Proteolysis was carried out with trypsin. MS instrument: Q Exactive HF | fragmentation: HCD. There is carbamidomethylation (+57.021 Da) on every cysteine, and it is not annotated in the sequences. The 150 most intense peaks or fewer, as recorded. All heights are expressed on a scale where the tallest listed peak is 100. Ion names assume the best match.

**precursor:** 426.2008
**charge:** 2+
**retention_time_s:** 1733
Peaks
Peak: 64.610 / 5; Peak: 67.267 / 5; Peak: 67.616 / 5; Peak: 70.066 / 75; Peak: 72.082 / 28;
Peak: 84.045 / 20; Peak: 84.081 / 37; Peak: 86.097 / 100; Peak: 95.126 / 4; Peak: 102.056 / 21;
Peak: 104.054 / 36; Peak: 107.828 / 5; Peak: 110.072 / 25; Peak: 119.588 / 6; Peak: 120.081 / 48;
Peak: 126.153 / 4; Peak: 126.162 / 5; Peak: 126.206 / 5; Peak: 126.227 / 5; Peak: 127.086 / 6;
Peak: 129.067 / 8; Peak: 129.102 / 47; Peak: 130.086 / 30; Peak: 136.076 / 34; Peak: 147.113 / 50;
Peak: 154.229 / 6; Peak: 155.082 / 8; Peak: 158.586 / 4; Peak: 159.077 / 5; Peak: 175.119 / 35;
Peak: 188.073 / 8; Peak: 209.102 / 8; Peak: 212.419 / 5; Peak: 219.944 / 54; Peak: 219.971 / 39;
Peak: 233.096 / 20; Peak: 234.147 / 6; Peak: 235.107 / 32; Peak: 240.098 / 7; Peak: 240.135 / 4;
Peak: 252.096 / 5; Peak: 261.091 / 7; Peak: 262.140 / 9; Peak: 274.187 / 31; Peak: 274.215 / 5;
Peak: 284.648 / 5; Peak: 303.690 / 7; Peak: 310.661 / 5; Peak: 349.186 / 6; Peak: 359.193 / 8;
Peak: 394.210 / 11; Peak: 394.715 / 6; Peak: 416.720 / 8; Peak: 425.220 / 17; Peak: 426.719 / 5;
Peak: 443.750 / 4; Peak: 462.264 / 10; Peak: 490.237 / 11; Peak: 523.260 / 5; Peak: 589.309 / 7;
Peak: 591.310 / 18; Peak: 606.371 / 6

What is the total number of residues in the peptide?
The peptide has 7 residues.

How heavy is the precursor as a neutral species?
Multiplying (m/z − 1.00728) by 2 gives a neutral mass of 850.387 Da.

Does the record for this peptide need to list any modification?
No reportable modification.

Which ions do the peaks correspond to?
175.119 -> y1 +R, 349.186 -> y3 +SS, 462.264 -> y4 +L, 591.310 -> y5 +E, 261.091 -> b2 +ME, 233.096 -> a2, 84.045 -> imm(E-18), 86.097 -> imm(L/I), 102.056 -> imm(E), 104.054 -> imm(M)

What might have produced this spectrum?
{"MEELSSR": "90%"}

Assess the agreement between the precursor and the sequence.
Calculation gives m/z 426.2000, hence an error of +1.9 ppm.

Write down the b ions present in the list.
b2.

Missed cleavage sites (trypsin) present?
No missed sites.